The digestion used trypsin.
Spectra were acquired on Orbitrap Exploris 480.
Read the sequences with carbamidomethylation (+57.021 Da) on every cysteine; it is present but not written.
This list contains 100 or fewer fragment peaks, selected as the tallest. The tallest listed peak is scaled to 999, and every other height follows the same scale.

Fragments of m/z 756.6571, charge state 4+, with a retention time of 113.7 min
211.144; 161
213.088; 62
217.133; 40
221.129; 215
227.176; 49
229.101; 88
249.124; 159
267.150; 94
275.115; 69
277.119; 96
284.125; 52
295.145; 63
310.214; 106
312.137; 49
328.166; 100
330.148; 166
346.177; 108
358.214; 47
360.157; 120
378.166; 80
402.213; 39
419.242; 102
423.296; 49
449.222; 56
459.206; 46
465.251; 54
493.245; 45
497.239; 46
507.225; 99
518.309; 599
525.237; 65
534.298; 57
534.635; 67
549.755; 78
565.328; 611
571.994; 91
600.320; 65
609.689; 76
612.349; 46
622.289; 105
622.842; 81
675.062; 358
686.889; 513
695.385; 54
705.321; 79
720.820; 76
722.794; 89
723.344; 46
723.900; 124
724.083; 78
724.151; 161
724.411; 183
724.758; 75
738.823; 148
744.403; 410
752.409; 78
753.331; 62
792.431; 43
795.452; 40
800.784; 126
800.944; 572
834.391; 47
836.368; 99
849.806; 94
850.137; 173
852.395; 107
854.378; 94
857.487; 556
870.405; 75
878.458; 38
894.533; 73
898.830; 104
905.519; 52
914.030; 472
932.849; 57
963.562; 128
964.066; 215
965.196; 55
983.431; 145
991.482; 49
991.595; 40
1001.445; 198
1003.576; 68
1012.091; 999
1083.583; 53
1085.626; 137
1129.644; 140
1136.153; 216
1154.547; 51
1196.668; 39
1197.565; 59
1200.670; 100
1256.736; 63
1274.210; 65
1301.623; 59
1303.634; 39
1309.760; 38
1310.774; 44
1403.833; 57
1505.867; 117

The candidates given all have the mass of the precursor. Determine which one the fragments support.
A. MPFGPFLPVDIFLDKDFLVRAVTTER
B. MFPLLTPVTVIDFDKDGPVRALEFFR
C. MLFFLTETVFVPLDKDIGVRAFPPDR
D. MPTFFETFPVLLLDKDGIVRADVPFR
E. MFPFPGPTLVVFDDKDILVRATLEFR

Option D: MPTFFETFPVLLLDKDGIVRADVPFR.

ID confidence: confident, 99%
Peak labels: TF-CO internal = 221.129, LL internal = 227.176, b2 = 229.101, TF internal = 249.124, FF-CO internal = 267.150, FE internal = 277.119, FF internal = 295.145, PVL internal = 310.214, b3-H2O = 312.137, PTF-H2O internal = 328.166, b3 = 330.148, PTF internal = 346.177, y9^3+ = 358.214, FET-H2O internal = 360.157, FET internal = 378.166, y3-NH3 = 402.213, y3 = 419.242, PVLL internal = 423.296, b4-H2O = 459.206, PTFF internal = 493.245, y4 = 518.309, TFFE internal = 525.237, y14^3+ = 534.298, y14^3+ isotope = 534.635, y10^2+ = 565.328, y15^3+ = 571.994, y16^3+ = 609.689, PTFFE internal = 622.289, y11^2+ = 622.842, y18^3+ = 675.062, y12^2+ = 686.889, y25^4+ = 723.900, y19^3+ = 724.083, y25^4+ isotope = 724.151, y19^3+ isotope = 724.411, y13^2+ = 744.403, precursor-NH3^4+ = 752.409, b6 = 753.331, y14-NH3^2+ = 792.431, y21^3+ = 800.784, y14^2+ = 800.944, b7-H2O = 836.368, y22^3+ = 849.806, y22^3+ isotope = 850.137, b7 = 854.378, y15^2+ = 857.487, y23^3+ = 898.830, y16-NH3^2+ = 905.519, y16^2+ = 914.030, y17^2+ = 963.562, y17^2+ isotope = 964.066, b8-H2O = 983.431, b8 = 1001.445, y18-NH3^2+ = 1003.576, y18^2+ = 1012.091, y19^2+ = 1085.626, y10 = 1129.644, y20^2+ = 1136.153, b10 = 1197.565, y21^2+ = 1200.670, y22^2+ = 1274.210